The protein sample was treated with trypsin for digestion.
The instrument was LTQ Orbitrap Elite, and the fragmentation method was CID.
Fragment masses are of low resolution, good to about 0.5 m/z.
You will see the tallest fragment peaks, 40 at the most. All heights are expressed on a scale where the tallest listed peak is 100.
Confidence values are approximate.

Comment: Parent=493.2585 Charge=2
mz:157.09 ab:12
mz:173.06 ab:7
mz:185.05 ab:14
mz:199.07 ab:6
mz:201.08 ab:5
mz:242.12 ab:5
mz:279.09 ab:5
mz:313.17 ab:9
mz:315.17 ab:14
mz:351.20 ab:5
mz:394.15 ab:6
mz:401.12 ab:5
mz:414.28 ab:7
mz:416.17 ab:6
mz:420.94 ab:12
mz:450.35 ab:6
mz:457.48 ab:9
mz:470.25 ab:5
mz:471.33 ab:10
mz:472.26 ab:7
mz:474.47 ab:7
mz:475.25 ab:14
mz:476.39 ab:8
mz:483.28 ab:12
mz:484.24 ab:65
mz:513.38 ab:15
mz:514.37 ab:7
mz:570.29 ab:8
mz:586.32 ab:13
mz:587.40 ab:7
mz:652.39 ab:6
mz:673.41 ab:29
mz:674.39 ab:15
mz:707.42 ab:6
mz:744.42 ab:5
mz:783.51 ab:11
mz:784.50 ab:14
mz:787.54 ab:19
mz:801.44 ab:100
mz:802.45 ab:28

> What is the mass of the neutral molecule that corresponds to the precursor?
984.502 Da, which is the difference m/z − 1.00728 multiplied by 2.

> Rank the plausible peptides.
  AIGASGLHPY | confident

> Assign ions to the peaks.
a2	157.09
b2	185.05
b3	242.12
y2	279.09
b4	313.17
y8²⁺	401.12
y3	416.17
b6 or y9²⁺	457.48
p-H2O²⁺	484.24
b7	570.29
y5	586.32
y6	673.41
y6 iso1	674.39
b8	707.42
y7	744.42
y8	801.44
y8 iso1	802.45

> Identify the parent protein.
Glycerophosphoryl diester phosphodiesterase (HNR31_000144, A0A7V9Z3I4), residues 176 to 185.

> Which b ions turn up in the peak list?
b2, b3, b4, b7 and b8.

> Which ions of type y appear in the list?
y2, y3, y5, y6, y7 and y8.

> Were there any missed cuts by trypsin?
None present.